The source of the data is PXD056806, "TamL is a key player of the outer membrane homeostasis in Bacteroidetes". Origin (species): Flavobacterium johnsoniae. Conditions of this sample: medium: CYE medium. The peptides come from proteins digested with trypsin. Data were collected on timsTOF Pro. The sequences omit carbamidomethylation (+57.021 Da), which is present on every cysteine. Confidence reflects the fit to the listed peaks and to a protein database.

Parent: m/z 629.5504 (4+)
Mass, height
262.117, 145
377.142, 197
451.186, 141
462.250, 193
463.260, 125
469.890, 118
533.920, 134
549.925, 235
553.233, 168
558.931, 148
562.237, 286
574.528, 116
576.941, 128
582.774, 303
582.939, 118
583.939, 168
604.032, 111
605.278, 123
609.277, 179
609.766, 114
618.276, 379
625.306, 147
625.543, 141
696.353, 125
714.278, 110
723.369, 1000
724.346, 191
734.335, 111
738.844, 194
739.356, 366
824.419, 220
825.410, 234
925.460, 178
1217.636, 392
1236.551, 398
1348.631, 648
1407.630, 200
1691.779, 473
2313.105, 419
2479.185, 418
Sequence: SPHEFDAGGHSLLQNTTNFDISK (confidence 90%)
Mods: none
Chemical formula: C109H163N31O38
Explained intensity: 45%
From protein: Iron complex outermembrane recepter protein (SAMN05444388_105210, A0A1M5P2F0)
Organism: Flavobacterium johnsoniae
Measured neutral mass: 2514.172 Da
Peaks accounted for:
  262.117 NF internal
  451.186 b4
  462.250 y4
  609.277 b12-H2O++
  618.276 b12++
  625.306 p-NH3++++
  723.369 y6
  738.844 b14++
  824.419 y7
  925.460 y8
  1348.631 b13
  1691.779 b16
  2313.105 y21-H2O